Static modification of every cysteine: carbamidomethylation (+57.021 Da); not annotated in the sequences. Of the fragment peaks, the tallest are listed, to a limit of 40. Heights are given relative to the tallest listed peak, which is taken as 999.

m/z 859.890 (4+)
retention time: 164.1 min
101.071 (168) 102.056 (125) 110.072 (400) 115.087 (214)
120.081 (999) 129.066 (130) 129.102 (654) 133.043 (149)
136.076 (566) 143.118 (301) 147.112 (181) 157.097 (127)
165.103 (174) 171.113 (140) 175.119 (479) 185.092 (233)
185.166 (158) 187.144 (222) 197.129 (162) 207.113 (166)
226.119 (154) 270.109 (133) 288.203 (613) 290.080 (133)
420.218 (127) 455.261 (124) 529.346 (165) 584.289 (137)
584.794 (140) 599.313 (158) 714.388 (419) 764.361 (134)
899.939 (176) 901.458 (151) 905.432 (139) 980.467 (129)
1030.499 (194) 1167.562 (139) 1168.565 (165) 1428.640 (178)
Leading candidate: IVCEQEGSGPCLFCGTLVCTHEEQDILQR as its M+1 isotope (moderate, 75%); else IVCEQ(deam)EGSGPCLFCGTLVCTHEEQDILQR (very weak, 15%)
Source protein: Activating signal cointegrator 1 (TRIP4, Q15650) | Taxon: Homo sapiens | Measured neutral mass: 3435.531 Da (M+1 peak)
Identified fragments under the best match: imm. F 120.08 | y1 175.12 | imm. H 110.07 | y8 1030.50 | y11 1428.64 | y15^2+ 899.94 | imm. Q 101.07 | y4 529.35 | y9 isotope 1168.57 | a2 185.17 | y7 901.46 | imm. C(cam) 133.04 | y9^2+ isotope 584.79 | y9 1167.56 | y9^2+ 584.29 | y12^2+ 764.36 | imm. E 102.06

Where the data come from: The sample analysed here came from Homo sapiens. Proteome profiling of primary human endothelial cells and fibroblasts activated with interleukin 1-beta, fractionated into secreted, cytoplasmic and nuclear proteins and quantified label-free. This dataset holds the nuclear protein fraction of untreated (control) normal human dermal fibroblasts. Sample details: material: primary fibroblasts; treatment: untreated control; extract: nuclear protein fraction; method: LC-MS/MS Q Exactive, data-dependent, label-free. Protein cleavage by trypsin. Fragmented using HCD.